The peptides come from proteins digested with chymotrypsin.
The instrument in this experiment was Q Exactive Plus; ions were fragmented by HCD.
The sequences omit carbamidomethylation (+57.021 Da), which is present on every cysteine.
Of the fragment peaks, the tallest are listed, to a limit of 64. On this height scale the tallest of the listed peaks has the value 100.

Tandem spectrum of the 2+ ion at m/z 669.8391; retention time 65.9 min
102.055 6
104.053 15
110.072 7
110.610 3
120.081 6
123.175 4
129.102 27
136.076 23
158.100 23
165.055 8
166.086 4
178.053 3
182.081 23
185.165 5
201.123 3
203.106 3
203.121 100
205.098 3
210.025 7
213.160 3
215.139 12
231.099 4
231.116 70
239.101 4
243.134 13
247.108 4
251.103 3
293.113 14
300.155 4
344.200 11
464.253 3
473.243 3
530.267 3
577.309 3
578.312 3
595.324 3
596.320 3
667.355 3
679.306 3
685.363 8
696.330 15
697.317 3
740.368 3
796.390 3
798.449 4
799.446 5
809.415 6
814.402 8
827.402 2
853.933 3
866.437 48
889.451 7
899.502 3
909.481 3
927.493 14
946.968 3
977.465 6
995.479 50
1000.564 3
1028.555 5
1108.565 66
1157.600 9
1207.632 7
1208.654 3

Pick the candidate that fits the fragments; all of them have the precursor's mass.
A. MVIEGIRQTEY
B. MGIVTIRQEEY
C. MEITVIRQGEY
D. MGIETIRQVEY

Option: A; peptide: MVIEGIRQTEY. Looking at matched b and y ions, we get 15 for A, 5 for B, 4 for C and 4 for D.

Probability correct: 99%
Labelled peaks: 182.081 = y1; 696.330 = y5; 809.415 = y6; 866.437 = y7; 995.479 = y8; 1108.565 = y9; 1207.632 = y10; 231.116 = b2; 344.200 = b3; 473.243 = b4; 530.267 = b5; 799.446 = b7; 464.253 = b8 2+; 1028.555 = b9; 1157.600 = b10; 293.113 = y2-H2O; 679.306 = y5-NH3; 977.465 = y8-H2O; 203.121 = a2; 1000.564 = a9; 185.165 = internal VI-CO; 213.160 = internal VI; 215.139 = internal IE-CO; 231.099 = internal TE; 243.134 = internal IE; 300.155 = internal IEG; 102.055 = immonium E; 104.053 = immonium M; 136.076 = immonium Y